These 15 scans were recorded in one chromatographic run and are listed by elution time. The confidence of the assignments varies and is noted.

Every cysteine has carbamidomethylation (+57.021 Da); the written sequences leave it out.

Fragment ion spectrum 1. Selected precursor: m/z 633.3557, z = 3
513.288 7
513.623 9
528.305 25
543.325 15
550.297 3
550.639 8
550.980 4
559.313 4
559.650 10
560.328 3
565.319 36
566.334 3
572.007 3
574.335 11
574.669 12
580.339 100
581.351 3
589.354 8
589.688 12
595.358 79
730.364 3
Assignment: not identified

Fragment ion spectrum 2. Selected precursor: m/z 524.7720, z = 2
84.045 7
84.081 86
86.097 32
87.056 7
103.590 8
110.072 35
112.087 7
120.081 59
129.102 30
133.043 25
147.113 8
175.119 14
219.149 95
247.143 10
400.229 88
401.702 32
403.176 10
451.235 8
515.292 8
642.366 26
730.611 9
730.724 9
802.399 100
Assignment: FVCK(+114.04)PGAR
Certainty: good, 90%
Other contenders: -
Molecular formula: C45H73N15O12S
Matched intensity: 66%
Annotated peaks: y6 at 802.399, a2 at 219.149, y4 at 400.229, Imm-F at 120.081, y6++ at 401.702, y5 at 642.366, Imm-C(cam) at 133.043, y1 at 175.119, b2 at 247.143, CK(+114.04) internal at 403.176, y7++ at 451.235, Imm-R-NH3 at 112.087

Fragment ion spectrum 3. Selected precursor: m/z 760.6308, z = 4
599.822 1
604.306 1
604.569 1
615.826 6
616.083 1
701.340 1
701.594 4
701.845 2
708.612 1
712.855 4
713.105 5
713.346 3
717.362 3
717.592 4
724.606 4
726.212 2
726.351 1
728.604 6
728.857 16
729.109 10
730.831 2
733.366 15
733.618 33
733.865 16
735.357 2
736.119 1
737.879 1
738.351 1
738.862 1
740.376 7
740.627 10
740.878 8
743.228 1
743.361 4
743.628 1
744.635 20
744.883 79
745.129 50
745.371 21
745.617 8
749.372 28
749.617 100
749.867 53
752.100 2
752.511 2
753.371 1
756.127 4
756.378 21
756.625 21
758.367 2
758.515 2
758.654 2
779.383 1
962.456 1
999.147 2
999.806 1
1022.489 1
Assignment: none found

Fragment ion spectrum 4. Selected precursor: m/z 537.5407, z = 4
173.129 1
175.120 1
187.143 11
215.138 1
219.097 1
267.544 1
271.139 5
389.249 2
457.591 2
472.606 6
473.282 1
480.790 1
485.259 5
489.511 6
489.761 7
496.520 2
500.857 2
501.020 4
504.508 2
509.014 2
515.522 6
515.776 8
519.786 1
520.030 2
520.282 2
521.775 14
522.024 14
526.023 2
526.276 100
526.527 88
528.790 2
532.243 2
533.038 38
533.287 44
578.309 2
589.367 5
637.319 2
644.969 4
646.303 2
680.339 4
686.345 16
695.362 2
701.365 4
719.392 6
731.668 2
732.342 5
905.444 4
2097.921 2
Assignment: unknown

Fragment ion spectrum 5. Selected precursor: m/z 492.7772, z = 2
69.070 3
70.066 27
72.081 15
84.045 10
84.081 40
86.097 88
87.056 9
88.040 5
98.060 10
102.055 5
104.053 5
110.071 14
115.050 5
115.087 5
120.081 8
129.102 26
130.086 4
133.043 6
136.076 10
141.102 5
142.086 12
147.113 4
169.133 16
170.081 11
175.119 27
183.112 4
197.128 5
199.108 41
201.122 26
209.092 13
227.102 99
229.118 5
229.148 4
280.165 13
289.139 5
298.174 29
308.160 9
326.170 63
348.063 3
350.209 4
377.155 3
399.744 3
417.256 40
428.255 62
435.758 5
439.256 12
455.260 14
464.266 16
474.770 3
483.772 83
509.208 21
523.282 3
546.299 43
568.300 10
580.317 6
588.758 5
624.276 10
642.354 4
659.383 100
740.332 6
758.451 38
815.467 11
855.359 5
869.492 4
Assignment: EPVLQDKR
Certainty: fair, 75%
Other contenders: anything else (speculative, 25%)
Annotated peaks: y5 at 659.383, b2 at 227.102, Imm-L/I at 86.097, prec-H2O++ at 483.772, b3 at 326.170, y7++ at 428.255, y4 at 546.299, a2 at 199.108, Imm-K-NH3 at 84.081, y6 at 758.451, a3 at 298.174, Imm-P at 70.066, y1 at 175.119, PV-CO internal at 169.133, Imm-V at 72.081, b2-H2O at 209.092, b4 at 439.256, Imm-E-H2O at 84.045, b3-H2O at 308.160, Imm-D at 88.040, PV internal at 197.128, a1 at 102.055, y5-NH3 at 642.354

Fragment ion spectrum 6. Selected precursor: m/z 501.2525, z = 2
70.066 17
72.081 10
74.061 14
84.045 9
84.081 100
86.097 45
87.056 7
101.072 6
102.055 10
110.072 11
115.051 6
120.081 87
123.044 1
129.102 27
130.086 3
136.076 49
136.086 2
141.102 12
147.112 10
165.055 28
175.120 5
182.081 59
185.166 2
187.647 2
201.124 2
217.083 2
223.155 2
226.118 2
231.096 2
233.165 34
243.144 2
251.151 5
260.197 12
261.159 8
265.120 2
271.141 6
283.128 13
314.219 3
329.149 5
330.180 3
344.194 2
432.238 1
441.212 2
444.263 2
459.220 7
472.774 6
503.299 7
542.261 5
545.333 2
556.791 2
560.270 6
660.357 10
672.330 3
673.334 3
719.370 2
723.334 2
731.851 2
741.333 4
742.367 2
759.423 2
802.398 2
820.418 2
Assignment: unidentified

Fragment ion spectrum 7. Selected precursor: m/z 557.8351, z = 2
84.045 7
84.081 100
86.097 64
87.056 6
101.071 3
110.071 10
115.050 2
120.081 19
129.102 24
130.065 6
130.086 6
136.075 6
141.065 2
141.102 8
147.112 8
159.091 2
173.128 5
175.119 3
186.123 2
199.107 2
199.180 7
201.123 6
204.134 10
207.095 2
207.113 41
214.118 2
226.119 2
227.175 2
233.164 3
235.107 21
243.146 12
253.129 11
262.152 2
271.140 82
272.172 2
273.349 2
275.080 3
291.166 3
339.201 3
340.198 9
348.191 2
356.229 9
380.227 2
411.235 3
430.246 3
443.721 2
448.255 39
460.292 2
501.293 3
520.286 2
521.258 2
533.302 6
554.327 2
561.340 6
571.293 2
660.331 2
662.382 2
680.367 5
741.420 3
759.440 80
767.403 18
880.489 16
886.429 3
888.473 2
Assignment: IK(+114.04)PTLPFGK
Certainty: firm, 98%
Other contenders: -
Molecular formula: C53H87N13O13
Matched intensity: 52%
Annotated peaks: Imm-K-NH3 at 84.081, y7 at 759.440, Imm-L/I at 86.097, y4 at 448.255, y1-H2O at 129.102, Imm-F at 120.081, y2 at 204.134, b2 at 356.229, y1 at 147.112, y1-NH3 at 130.086, y5 at 561.340, y8++ at 501.293, b2-NH3 at 339.201, y4-H2O at 430.246, y2-H2O at 186.123, y6 at 662.382, y7++ at 380.227, b4 at 554.327

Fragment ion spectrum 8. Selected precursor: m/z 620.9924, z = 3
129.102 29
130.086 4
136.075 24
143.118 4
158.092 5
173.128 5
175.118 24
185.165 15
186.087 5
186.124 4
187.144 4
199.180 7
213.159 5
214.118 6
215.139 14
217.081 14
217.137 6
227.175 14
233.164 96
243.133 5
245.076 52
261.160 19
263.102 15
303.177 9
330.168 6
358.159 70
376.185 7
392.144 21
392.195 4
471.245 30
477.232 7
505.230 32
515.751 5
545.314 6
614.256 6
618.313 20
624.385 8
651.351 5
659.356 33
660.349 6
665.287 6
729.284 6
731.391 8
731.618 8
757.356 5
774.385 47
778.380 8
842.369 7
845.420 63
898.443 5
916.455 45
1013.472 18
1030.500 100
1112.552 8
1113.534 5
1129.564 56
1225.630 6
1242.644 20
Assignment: none found

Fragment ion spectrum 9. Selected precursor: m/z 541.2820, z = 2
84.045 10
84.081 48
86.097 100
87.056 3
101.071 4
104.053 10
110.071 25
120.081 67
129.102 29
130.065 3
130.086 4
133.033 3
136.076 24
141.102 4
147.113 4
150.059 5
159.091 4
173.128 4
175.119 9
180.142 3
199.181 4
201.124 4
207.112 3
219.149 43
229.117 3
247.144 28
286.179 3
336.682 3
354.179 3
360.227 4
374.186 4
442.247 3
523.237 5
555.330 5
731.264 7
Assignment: not identified

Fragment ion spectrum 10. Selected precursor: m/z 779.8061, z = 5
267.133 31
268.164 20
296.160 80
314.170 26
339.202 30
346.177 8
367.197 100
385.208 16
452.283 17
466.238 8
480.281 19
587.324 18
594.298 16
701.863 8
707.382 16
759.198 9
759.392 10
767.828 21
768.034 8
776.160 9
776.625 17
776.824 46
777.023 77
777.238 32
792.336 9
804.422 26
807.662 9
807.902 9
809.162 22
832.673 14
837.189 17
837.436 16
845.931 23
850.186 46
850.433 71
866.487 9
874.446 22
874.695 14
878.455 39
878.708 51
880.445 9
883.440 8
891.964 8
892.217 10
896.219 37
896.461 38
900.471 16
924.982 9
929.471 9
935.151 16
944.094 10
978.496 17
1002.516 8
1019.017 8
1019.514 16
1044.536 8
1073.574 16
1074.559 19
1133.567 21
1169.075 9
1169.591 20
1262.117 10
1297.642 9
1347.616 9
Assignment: none found

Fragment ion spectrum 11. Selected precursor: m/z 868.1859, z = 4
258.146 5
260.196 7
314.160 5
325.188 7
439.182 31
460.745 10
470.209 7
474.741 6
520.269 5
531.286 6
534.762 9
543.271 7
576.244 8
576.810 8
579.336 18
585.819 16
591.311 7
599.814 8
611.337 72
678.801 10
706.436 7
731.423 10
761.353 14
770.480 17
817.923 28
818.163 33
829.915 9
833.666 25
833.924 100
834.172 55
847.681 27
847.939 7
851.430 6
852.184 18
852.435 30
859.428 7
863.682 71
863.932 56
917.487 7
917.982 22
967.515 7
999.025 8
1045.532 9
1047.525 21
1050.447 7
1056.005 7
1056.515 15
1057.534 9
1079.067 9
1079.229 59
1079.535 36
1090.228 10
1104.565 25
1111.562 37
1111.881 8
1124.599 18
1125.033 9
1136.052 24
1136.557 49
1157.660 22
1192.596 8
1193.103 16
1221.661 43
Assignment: no confident match

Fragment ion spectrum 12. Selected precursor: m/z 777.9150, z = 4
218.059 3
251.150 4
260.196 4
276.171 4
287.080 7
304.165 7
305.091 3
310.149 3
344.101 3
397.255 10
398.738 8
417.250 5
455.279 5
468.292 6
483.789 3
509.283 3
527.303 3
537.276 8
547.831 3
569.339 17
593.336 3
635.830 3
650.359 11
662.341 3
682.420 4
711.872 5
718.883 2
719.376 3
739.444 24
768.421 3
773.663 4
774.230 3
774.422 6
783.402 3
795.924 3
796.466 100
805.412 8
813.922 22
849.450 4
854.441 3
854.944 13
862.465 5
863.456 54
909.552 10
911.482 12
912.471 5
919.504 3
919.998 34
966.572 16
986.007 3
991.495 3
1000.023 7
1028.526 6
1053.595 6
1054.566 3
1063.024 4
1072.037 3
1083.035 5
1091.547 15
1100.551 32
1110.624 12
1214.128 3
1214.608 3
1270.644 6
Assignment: unidentified

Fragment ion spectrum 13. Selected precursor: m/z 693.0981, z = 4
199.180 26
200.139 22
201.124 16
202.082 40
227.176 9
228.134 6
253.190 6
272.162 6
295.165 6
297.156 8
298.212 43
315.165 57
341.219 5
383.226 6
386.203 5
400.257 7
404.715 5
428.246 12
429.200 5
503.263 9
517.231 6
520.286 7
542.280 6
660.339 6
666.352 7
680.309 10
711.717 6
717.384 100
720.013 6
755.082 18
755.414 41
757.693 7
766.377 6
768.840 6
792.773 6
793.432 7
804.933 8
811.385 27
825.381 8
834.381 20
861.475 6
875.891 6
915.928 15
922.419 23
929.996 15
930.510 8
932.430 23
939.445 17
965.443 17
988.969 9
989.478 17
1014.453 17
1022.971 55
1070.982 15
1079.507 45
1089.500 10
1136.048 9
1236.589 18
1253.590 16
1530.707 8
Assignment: not identified

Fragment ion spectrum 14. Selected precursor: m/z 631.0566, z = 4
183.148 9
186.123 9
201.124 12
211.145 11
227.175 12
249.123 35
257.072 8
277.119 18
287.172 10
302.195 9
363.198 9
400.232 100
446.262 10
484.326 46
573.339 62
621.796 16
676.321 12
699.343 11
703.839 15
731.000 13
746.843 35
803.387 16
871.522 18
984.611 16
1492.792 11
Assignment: no peptide assigned

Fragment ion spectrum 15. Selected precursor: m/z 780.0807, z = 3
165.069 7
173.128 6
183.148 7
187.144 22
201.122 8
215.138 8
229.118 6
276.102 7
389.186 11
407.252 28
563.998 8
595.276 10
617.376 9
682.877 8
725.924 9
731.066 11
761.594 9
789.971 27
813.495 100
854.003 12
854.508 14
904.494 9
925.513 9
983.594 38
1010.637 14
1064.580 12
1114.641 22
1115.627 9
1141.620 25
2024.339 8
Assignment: QGTLTEYFNGLMGLPVK(+114.04)ISR
Certainty: tentative, 60%
Other contenders: anything else (tentative, 40%)
Annotated peaks: y6 at 813.495, y8 at 983.594, y6++ at 407.252, TL-CO internal at 187.144, y9 at 1114.641, y4 at 617.376, TL internal at 215.138, IS internal at 201.122, IS-CO internal at 173.128

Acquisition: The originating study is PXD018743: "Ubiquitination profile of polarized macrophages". Sampled organism(s): Mus musculus. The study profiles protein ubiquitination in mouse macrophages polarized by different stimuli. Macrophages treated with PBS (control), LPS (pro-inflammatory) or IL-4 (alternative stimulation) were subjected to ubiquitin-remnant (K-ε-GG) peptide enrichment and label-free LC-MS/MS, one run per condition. Sample conditions: material: macrophages; treatment: lipopolysaccharide; extract: K-ε-GG ubiquitin remnant peptide enrichment. The digesting enzyme was trypsin. Tandem mass spectra were obtained on Q Exactive by means of HCD fragmentation.